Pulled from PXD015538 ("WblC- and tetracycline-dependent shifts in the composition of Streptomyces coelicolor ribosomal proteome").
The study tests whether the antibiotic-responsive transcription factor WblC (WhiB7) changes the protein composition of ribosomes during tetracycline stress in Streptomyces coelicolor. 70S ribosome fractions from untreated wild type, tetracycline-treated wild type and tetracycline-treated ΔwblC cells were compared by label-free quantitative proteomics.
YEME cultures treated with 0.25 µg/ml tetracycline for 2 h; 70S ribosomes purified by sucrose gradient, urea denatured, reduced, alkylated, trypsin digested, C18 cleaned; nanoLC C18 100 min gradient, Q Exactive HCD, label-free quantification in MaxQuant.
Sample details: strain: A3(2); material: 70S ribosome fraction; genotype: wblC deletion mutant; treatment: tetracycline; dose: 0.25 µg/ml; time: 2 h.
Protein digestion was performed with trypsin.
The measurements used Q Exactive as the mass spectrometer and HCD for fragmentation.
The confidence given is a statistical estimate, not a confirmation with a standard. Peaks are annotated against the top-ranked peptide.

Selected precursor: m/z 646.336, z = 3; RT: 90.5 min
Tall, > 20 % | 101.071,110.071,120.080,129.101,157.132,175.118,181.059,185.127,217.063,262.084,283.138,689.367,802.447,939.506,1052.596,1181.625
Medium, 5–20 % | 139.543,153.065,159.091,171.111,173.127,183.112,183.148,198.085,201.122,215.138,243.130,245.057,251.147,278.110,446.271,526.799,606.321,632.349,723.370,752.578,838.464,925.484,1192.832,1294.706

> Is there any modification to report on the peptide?
Affirmative: oxidation on M1.

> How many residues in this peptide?
17 residues long.

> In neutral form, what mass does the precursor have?
That works out to 1935.986 Da: (m/z − 1.00728) × 3.

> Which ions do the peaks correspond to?
101.071 [Q immonium], 110.071 [H immonium], 157.132 [LA-CO internal], 159.091 [W immonium], 171.111 [LG internal], 175.118 [y1], 185.127 [LA internal], 198.085 [b2-CH4SO], 215.138 [LE-CO internal], 243.130 [LE internal], 245.057 [b2-NH3], 251.147 [IH internal], 262.084 [b2], 283.138 [PGQ internal], 446.271 [y4], 526.799 [y9(2+)], 632.349 [y5], 689.367 [y6], 802.447 [y7], 838.464 [y15(2+)], 939.506 [y8], 1052.596 [y9], 1181.625 [y10], 1294.706 [y11]

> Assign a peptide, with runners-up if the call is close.
M(+15.99)NPGQVLEIHLGWLASR
Probability: 0.99

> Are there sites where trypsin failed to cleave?
It has none.

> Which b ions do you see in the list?
b2.

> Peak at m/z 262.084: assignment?
The identity of the m/z 262.084 peak is b2: the first 2 residues (MN), charge 1+.

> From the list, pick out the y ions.
y1, y4, y5, y6, y7, y8, y9, y10, y11 and y15.